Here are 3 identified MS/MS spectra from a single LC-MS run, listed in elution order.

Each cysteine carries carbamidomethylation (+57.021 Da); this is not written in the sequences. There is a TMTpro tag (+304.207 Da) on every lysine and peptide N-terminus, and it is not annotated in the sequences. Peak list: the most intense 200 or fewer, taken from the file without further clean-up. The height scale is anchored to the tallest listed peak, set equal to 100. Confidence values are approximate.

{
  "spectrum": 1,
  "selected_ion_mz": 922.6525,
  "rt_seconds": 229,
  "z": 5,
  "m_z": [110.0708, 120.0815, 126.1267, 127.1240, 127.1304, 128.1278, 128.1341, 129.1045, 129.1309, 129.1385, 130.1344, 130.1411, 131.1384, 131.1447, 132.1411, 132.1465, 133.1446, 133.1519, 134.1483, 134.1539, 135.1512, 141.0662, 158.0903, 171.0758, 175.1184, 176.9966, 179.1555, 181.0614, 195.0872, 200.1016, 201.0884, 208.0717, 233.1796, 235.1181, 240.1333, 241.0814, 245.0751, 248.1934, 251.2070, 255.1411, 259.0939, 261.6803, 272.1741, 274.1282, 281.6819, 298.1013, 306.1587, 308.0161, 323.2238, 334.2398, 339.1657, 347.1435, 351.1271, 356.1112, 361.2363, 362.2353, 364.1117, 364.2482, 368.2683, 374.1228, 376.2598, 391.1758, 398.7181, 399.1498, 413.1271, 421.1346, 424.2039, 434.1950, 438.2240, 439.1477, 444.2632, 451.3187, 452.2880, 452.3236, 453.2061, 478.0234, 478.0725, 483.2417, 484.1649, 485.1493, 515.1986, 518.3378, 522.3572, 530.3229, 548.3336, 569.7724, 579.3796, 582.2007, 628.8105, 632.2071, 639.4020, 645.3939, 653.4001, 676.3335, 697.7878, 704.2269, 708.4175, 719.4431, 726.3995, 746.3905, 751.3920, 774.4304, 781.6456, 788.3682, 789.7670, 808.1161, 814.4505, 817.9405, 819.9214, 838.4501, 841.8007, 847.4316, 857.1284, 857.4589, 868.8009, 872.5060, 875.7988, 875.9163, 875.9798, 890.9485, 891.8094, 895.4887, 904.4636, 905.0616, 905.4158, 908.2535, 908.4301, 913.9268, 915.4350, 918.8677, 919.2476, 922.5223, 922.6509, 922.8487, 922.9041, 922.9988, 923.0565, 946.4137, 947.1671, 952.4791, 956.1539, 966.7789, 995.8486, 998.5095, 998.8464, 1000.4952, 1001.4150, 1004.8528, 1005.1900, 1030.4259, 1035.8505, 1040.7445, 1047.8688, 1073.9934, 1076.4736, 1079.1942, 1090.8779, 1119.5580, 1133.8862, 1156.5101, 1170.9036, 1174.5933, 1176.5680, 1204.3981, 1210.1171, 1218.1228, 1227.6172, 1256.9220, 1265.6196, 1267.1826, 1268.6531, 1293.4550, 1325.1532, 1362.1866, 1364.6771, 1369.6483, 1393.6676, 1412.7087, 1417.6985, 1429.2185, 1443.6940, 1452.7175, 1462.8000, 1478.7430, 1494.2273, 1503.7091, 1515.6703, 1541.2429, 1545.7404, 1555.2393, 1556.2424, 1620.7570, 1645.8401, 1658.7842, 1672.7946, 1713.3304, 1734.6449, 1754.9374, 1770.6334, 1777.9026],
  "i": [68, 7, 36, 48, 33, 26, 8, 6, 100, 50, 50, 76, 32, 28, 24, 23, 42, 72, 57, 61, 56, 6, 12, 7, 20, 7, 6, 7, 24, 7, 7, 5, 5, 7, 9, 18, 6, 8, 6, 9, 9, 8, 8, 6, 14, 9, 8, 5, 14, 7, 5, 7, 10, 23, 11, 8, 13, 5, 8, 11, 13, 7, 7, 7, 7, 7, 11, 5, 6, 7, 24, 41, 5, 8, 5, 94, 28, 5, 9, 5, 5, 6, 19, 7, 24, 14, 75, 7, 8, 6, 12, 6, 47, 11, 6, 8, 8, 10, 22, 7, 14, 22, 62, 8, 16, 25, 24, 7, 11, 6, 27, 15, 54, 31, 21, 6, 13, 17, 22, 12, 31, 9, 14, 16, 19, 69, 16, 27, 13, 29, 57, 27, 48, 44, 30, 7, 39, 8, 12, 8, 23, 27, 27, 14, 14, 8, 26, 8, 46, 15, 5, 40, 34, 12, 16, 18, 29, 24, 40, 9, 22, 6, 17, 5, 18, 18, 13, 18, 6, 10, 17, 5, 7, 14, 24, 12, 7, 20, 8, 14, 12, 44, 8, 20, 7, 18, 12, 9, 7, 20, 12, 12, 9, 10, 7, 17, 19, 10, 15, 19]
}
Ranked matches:
* ATAPEVKEEEGEKEEEEGQEEEEEEDEGAK, probability 90%
Formula: C168[13C]28H310N38[15N]8O79; Precursor mass error: -2.1 ppm; Organism: Homo sapiens
Explained peaks: reporter ion at 129.1309 | reporter ion at 130.1411 | y3 at 579.3796 | reporter ion at 133.1519 | reporter ion at 134.1539 | reporter ion at 134.1483 | prec-NH3 5+ at 919.2476 | reporter ion at 135.1512 | b15 3+ at 857.1284 | reporter ion at 130.1344 | reporter ion at 129.1385 | reporter ion at 127.1240 | prec 5+ at 922.6509 | b7 2+ at 653.4001 | prec 5+ iso1 at 922.8487 | reporter ion at 133.1446 | y1 at 451.3187 | b22 3+ at 1133.8862 | prec 5+ iso2 at 923.0565 | reporter ion at 126.1267 | b20 3+ at 1047.8688 | reporter ion at 127.1304 | reporter ion at 131.1384 | b15 3+ iso1 at 857.4589 | b21 3+ at 1090.8779 | reporter ion at 131.1447 | reporter ion at 128.1278 | b3 at 548.3336 | reporter ion at 132.1411 | reporter ion at 132.1465 | b5 at 774.4304 | y2 at 522.3572 | y3-NH3 2+ at 281.6819 | y6 at 952.4791 | y1 iso1 at 452.3236 | b19 3+ at 1004.8528 | y4 at 708.4175 | y2 2+ at 261.6803 | reporter ion at 128.1341 | b3-H2O at 530.3229 | b4 at 645.3939 | b10-NH3 2+ at 838.4501

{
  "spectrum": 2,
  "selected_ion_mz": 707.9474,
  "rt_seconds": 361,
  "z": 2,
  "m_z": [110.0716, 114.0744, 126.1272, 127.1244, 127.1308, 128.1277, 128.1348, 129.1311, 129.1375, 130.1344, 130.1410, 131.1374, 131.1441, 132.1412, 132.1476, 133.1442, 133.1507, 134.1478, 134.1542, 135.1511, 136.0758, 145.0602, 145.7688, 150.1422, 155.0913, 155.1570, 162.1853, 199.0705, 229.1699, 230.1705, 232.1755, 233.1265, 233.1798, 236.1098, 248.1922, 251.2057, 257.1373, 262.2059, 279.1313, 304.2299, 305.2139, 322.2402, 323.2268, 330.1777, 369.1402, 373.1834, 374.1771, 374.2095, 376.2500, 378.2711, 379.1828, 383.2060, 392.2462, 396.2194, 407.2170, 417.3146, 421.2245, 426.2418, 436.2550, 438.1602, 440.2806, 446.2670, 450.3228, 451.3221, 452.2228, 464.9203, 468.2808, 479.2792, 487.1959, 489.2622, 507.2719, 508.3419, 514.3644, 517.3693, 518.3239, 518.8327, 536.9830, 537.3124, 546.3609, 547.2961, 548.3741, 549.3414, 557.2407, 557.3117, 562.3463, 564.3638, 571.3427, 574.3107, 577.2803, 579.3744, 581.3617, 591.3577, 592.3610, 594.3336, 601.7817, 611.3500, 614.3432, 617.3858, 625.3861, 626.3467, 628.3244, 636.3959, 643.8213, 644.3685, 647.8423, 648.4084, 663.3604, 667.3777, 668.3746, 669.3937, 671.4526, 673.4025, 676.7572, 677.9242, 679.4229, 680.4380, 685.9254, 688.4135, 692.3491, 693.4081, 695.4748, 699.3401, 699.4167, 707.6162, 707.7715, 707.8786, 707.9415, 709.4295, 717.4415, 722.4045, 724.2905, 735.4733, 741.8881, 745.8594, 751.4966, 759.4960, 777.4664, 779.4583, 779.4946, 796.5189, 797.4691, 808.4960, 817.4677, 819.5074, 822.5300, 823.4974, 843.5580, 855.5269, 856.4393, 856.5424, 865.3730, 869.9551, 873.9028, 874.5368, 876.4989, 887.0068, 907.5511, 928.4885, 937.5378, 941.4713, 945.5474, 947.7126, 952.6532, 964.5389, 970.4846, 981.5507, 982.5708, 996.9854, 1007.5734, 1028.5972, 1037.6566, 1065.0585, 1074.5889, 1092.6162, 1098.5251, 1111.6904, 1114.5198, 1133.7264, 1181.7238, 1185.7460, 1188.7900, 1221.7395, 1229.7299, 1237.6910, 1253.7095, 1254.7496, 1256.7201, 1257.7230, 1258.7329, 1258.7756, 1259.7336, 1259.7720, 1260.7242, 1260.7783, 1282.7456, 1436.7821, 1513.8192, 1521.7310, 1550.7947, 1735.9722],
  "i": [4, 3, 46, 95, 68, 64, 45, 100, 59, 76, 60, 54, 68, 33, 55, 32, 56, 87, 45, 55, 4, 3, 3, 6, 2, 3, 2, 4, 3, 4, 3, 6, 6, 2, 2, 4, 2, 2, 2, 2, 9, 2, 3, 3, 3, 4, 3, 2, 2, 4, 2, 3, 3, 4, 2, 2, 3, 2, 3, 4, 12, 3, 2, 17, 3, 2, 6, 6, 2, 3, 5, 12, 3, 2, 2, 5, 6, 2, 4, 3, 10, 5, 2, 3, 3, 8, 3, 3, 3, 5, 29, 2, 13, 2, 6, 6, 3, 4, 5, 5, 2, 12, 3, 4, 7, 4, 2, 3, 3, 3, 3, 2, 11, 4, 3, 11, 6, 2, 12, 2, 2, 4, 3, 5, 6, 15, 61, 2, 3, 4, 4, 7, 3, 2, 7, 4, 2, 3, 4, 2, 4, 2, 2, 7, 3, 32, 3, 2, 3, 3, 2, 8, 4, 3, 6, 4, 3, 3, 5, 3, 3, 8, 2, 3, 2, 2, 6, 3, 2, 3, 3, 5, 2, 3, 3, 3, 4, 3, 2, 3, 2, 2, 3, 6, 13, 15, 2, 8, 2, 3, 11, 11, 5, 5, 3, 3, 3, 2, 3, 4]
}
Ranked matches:
* LYVGGLGK, probability 85%
Formula: C54[13C]14H113N11[15N]4O16; Precursor mass error: -2.7 ppm; Organism: Homo sapiens
Explained peaks: reporter ion at 129.1311 | reporter ion at 127.1244 | reporter ion at 134.1478 | reporter ion at 130.1344 | reporter ion at 127.1308 | reporter ion at 131.1441 | reporter ion at 128.1277 | reporter ion at 130.1410 | reporter ion at 129.1375 | reporter ion at 133.1507 | reporter ion at 135.1511 | reporter ion at 132.1476 | reporter ion at 131.1374 | reporter ion at 126.1272 | reporter ion at 134.1542 | reporter ion at 128.1348 | reporter ion at 132.1412 | reporter ion at 133.1442 | b2 at 581.3617 | y1 at 451.3221 | y2 at 508.3419 | b3 at 680.4380 | cleaved tag at 305.2139 | y5 at 735.4733 | Imm-Y at 136.0758 | b6 at 907.5511

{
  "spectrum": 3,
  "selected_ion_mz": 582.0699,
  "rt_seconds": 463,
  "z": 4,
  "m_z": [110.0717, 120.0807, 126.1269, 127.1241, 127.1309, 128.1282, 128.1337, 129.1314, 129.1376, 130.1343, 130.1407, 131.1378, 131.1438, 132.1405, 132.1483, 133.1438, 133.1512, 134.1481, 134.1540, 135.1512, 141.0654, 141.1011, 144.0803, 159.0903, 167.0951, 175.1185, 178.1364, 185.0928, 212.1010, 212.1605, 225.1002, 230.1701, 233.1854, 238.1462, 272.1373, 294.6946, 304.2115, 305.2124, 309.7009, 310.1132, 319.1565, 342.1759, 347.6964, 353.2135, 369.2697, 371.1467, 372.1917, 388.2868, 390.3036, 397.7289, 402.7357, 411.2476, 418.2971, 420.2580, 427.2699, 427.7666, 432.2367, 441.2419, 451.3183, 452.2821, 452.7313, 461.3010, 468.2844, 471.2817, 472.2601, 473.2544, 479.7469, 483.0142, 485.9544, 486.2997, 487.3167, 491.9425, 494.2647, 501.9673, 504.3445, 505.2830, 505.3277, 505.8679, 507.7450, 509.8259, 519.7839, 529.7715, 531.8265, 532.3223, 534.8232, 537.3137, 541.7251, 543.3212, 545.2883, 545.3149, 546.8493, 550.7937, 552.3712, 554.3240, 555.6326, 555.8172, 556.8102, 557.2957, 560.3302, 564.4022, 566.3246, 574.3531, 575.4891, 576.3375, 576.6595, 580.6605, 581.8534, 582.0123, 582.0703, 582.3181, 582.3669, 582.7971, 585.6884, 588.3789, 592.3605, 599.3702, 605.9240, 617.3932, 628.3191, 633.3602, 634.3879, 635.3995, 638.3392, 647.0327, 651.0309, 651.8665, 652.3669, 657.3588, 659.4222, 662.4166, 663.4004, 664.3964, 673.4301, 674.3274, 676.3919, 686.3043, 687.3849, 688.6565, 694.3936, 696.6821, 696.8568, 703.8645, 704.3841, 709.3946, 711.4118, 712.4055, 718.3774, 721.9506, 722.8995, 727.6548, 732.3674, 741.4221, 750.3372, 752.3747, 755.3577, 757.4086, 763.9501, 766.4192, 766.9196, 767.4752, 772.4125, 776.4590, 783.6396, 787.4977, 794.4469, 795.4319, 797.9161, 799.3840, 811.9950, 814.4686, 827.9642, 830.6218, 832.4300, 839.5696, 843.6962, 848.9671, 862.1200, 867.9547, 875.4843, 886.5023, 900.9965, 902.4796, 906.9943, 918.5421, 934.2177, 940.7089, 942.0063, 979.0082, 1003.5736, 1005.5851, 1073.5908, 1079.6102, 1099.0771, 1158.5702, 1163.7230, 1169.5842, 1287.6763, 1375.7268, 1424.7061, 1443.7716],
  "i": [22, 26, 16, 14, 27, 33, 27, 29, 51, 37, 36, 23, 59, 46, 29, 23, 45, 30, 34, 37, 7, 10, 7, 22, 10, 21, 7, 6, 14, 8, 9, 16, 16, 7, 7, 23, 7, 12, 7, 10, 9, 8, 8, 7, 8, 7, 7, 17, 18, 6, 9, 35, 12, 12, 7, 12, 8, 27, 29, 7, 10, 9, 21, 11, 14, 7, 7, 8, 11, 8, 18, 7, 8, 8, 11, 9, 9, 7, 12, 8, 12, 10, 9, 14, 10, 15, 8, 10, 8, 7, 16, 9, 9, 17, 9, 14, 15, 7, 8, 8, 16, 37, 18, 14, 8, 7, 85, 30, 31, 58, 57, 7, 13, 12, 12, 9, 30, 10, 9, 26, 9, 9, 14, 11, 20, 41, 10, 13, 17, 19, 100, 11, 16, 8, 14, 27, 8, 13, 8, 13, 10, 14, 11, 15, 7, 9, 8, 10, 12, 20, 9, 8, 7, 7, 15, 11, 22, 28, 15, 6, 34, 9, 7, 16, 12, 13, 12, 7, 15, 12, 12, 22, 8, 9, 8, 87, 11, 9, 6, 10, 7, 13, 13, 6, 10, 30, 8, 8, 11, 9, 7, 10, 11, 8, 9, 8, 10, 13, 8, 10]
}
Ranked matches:
* LSSAMSAAKAICDHVR, probability 99%
Formula: C86[13C]14H171N25[15N]4O29S2; Precursor mass error: -3.7 ppm; Organism: Homo sapiens
Explained peaks: b4 at 663.4004 | reporter ion at 131.1438 | prec 4+ iso1 at 582.3181 | reporter ion at 129.1376 | reporter ion at 132.1405 | reporter ion at 133.1512 | y8 2+ at 651.8665 | b3-H2O at 574.3531 | reporter ion at 130.1343 | reporter ion at 135.1512 | reporter ion at 130.1407 | y3 at 411.2476 | reporter ion at 134.1540 | reporter ion at 128.1282 | prec 4+ at 582.0703 | reporter ion at 134.1481 | reporter ion at 132.1483 | reporter ion at 129.1314 | y11 2+ at 766.4192 | reporter ion at 127.1309 | y5 at 686.3043 | reporter ion at 128.1337 | reporter ion at 131.1378 | reporter ion at 133.1438 | b10 2+ at 763.9501 | Imm-H at 110.0717 | y1 at 175.1185 | internal SAAK at 662.4166 | b2-H2O at 487.3167 | a1 at 390.3036 | reporter ion at 126.1269 | y11 2+ iso1 at 766.9196 | reporter ion at 127.1241 | cleaved tag at 305.2124 | b3 at 592.3605 | y10 2+ at 722.8995 | b5 at 794.4469 | b1 at 418.2971 | y11-H2O 2+ at 757.4086 | y8 2+ iso1 at 652.3669 | b2 at 505.3277 | a4 at 635.3995 | y9 2+ at 687.3849 | y6 at 799.3840

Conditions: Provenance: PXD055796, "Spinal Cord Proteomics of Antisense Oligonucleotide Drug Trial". The sample was sourced from Homo sapiens. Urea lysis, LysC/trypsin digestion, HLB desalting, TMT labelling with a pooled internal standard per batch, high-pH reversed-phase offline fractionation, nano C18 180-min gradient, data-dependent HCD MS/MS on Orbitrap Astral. Protein cleavage by trypsin. Instrument and fragmentation method: Orbitrap Astral, HCD.